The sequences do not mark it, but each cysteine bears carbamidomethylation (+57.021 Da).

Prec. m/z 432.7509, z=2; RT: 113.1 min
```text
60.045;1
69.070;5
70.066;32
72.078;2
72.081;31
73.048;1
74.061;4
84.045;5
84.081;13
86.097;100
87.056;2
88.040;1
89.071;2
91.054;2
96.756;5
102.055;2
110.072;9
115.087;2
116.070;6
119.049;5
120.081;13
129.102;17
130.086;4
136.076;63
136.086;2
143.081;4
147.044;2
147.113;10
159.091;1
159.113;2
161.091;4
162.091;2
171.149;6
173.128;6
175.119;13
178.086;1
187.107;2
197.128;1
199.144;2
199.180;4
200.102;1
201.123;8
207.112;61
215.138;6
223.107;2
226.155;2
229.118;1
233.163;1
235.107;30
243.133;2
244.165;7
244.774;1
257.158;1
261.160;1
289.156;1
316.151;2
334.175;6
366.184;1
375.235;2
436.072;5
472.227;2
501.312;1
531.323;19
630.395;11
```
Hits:
#1 SFVVGTVR (confidence 0.90)
Mass error: +0.9 ppm; Explained intensity: 34%; Backbone bonds with an ion: 4 of 7; Precursor neutral mass: 863.487 Da
Peak identities:
175.119 y1+ +R
375.235 y3+ +TV
531.323 y5+ +VG
630.395 y6+ +V
235.107 b2+ +SF
334.175 b3+ +V
257.158 y2-NH3+
60.045 a1+
207.112 a2+
72.081 imm. V
74.061 imm. T
120.081 imm. F

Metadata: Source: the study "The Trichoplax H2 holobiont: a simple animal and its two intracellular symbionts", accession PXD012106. In terms of species, the sample is from Trichoplax sp. H2. Experimental condition: material: whole animals. Proteins were cut into peptides with trypsin. Data were collected with HCD fragmentation on Q Exactive.